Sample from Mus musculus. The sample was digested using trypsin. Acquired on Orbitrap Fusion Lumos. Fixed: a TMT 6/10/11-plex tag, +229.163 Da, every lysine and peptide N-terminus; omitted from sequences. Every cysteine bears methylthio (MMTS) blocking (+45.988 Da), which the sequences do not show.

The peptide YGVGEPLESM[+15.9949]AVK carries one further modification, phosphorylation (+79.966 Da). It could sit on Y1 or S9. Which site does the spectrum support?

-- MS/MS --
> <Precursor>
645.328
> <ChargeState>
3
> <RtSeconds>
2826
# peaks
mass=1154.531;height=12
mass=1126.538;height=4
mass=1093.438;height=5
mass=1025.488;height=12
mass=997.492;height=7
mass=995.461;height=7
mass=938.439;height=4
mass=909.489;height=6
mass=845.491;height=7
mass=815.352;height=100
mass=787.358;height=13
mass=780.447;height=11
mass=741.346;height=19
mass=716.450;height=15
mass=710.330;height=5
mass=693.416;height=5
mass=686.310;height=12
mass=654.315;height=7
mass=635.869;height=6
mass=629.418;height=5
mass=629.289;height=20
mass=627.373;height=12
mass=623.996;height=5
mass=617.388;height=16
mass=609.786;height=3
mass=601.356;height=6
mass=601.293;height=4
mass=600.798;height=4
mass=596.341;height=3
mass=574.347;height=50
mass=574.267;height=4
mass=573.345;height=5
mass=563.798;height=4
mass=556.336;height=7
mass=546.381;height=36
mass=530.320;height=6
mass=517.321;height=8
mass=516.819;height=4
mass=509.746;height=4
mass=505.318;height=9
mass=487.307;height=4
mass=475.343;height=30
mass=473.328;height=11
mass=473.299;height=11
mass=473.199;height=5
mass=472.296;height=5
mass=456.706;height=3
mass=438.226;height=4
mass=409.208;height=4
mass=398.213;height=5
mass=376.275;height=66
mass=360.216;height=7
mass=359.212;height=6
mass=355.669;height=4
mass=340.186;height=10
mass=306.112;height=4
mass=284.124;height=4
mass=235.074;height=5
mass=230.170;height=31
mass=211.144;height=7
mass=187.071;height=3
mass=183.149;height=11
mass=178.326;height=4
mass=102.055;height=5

The ion evidence from b3 at 629.289, b4 at 686.310 and b5 at 815.352 matches a modified Y1 and not a modification on S9. Site: Y1. Peptide: Y[+79.9663]GVGEPLESM[+15.9949]AVK.

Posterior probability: 0.99
Peaks accounted for:
102.055,Imm-E
183.149,PL-CO internal
187.071,GE internal
211.144,PL internal
230.170,cleaved tag
235.074,SM[+15.9949] internal
284.124,GEP internal
306.112,SM[+15.9949]A internal
340.186,EPL internal
376.275,y1
473.199,b1
475.343,y2
546.381,y3
601.293,a3
623.996,parent-CH4SO+++
629.289,b3
629.418,y4-CH4SO
686.310,b4
693.416,y4
716.450,y5-CH4SO
780.447,y5
787.358,a5
815.352,b5
845.491,y6-CH4SO
909.489,y6
997.492,a7
1025.488,b7
1126.538,a8
1154.531,b8